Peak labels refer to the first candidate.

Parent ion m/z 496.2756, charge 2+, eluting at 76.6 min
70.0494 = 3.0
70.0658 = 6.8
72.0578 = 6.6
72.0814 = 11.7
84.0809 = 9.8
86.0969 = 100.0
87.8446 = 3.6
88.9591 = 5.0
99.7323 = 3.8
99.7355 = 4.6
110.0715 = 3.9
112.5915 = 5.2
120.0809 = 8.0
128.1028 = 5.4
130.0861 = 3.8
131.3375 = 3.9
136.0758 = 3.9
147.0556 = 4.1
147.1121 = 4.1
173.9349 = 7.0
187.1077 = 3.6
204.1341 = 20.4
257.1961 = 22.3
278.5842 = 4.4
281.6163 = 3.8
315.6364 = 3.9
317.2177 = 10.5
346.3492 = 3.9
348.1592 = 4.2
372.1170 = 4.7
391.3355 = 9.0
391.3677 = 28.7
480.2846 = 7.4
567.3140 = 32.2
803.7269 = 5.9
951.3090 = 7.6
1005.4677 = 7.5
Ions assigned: y1+ 147.1121; y2+ 204.1341; y3+ 317.2177; y4+ 480.2846; y5+ 567.3140; y1-NH3+ 130.0861; y2-NH3+ 187.1077; imm K-NH3 84.0809; imm L/I 86.0969; imm Y 136.0758
Top candidate: (-17.03)-QSLLSYLGK - 0.99
PTMs: cyclisation to pyroglutamate on the N-terminus; Chemical formula: C46H74N10O14; Mass error: -2.0 ppm; Backbone bonds with an ion: 5 of 8; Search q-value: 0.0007; Protein: Putative signal recognition particle 19 kD protein (G4VIQ2); Residues: 108-116

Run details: Material from Schistosoma mansoni was analysed. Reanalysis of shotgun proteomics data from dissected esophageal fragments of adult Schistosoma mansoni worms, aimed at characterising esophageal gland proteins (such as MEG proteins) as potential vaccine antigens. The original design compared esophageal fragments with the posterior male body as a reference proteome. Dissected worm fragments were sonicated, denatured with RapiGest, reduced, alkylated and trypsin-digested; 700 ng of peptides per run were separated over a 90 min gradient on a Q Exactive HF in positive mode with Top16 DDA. Digestion: trypsin. Measured on Q Exactive HF.